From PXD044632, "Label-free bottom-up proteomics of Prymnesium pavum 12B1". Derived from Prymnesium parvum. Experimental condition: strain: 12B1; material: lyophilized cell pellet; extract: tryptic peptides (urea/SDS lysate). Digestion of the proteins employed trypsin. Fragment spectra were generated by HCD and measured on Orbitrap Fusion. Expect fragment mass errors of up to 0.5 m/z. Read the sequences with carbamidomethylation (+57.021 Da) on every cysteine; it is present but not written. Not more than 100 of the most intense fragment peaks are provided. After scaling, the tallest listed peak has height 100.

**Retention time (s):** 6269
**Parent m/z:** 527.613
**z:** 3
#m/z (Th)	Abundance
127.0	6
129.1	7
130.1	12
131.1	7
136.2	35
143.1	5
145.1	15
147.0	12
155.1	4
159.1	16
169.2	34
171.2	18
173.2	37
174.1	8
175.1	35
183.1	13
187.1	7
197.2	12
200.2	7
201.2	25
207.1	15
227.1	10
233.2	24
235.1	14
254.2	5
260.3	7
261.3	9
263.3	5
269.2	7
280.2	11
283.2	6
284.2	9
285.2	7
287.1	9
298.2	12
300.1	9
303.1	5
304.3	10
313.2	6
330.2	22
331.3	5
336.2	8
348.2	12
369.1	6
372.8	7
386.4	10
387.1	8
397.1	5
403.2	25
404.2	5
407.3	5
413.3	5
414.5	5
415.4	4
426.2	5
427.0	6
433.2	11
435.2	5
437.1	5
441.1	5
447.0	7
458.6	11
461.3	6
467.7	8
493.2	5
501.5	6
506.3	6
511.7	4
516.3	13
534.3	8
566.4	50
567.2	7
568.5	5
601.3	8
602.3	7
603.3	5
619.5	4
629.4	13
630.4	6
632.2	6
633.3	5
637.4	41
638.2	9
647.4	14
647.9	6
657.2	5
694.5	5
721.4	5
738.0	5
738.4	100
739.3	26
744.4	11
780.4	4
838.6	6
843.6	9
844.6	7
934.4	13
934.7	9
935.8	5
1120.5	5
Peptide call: LSFLGEPVTAYVER
Estimated probability: 0.99
Other contenders: none
Chemical formula: C73H113N17O22; Intensity explained: 47%; Bond coverage: 11 of 13; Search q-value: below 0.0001; Protein: BRK domain-containing protein (AB1Y20_013409, A0AB34IFQ7); Order not shown by the fragments: L1-S2, G5-E6
Ion assignments: 136.2 -> immonium Y, 173.2 -> a2+, 175.1 -> y1+, 183.1 -> b2-H2O+, 201.2 -> b2+, 287.1 -> y2-NH3+, 304.3 -> y2+, 330.2 -> b3-H2O+, 348.2 -> b3+, 372.8 -> b7++, 403.2 -> y3+, 404.2 -> y3+ 13C, 461.3 -> b4+, 467.7 -> y8++, 566.4 -> y4+, 629.4 -> b6-H2O+, 637.4 -> y5+, 638.2 -> y5+ 13C, 647.4 -> b6+, 721.4 -> y6-NH3+, 738.4 -> y6+, 739.3 -> y6+ 13C, 744.4 -> b7+, 843.6 -> b8+